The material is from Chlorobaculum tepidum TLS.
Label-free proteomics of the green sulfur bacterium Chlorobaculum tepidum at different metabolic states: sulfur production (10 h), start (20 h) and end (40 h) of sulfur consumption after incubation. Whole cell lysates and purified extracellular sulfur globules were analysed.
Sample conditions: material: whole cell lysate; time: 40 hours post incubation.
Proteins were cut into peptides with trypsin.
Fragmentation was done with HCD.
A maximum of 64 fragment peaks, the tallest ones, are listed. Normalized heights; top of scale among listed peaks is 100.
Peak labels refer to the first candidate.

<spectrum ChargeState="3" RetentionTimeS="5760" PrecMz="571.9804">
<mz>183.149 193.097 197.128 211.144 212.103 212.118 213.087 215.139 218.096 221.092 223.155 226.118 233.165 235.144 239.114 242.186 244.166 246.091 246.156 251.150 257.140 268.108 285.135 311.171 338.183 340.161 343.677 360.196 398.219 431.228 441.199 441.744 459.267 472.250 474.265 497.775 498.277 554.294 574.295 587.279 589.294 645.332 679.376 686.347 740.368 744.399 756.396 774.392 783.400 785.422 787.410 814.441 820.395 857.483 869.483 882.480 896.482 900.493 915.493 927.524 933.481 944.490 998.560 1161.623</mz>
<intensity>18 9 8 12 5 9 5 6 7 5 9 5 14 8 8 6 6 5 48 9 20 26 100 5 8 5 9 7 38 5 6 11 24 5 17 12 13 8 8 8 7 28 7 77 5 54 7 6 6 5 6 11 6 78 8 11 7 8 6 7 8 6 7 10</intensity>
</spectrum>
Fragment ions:
- y2 +AR, 246.156
- y4 +LD, 474.265
- y5 +D, 589.294
- y6 +P, 686.347
- y6++, 343.677
- y7 +K, 814.441
- y8 +L, 927.524
- y9 +A, 998.560
- y10 +Y, 1161.623
- y12++ +PV, 679.376
- b7, 787.410
- b8 +L, 900.493
- b2-NH3, 226.118
- b3-NH3, 340.161
- b8-H2O, 882.480
- b8-H2O++, 441.744
- internal NPV, 311.171
- internal PVYA, 431.228
- internal PDLD, 441.199
Proposed sequence: KNNPVYALKPDLDAR
Confidence: 99%
Mods: none | Molecular formula: C76H124N22O23 | Calculated mass: 1712.9210 Da | Intensity explained: 29% | Backbone bonds with an ion: 9 of 14 | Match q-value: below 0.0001 | From protein: DsrH protein (dsrH, Q8KE35) | Position in protein: 54-68 | Species: Chlorobaculum tepidum | Order not shown by the fragments: K1-N3, P4-V5, L12-D13, A14-R15